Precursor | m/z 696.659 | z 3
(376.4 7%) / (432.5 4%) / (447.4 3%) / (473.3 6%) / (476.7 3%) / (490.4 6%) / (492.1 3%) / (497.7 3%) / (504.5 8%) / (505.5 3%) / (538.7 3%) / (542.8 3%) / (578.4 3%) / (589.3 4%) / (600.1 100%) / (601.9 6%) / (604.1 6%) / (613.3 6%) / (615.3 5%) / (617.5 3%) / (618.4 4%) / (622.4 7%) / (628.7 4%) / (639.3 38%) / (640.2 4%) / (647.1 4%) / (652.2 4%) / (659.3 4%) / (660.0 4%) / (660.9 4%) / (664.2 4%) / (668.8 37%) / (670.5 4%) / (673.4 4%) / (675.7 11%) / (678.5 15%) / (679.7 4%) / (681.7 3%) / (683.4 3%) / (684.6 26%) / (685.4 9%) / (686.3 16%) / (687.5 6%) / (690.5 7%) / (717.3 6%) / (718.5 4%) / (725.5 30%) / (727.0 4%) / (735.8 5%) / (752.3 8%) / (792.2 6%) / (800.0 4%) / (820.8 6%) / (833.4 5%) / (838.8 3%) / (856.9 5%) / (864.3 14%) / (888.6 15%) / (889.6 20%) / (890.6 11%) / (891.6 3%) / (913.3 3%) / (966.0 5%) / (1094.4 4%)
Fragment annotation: y3 +C(+45.99)NK(+229.16) = 639.3, y4 +I = 752.3, b6 = 864.3, b8 +TE = 1094.4, b10²⁺ +NQ = 668.8, b11²⁺ +I = 725.5, y2-NH3 = 473.3, y3+i = 640.2
Peptide candidates:
* (+229.16)-DC(+45.99)VGDVTENQIC(+45.99)NK(+229.16) (90%)
Mods: a TMT 6/10/11-plex tag on the N-terminus, methylthio (MMTS) blocking on C2, methylthio (MMTS) blocking on C12 and a TMT 6/10/11-plex tag on K14
Elemental formula: C78[13C]8H144N20[15N]2O29S4
Calculated monoisotopic mass: 2086.9561 Da
Intensity explained: 25%
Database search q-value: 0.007
Protein match: Thrombospondin-1 (THBS1, P07996)
Residues: 530-543
Taxon: Homo sapiens
Neutral mass: 2086.955 Da

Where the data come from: Source species: Homo sapiens. Proteins were cut into peptides with trypsin. Spectra were acquired by CID fragmentation; the instrument was Orbitrap Fusion Lumos. The fragment scans are low resolution (about ±0.5 m/z).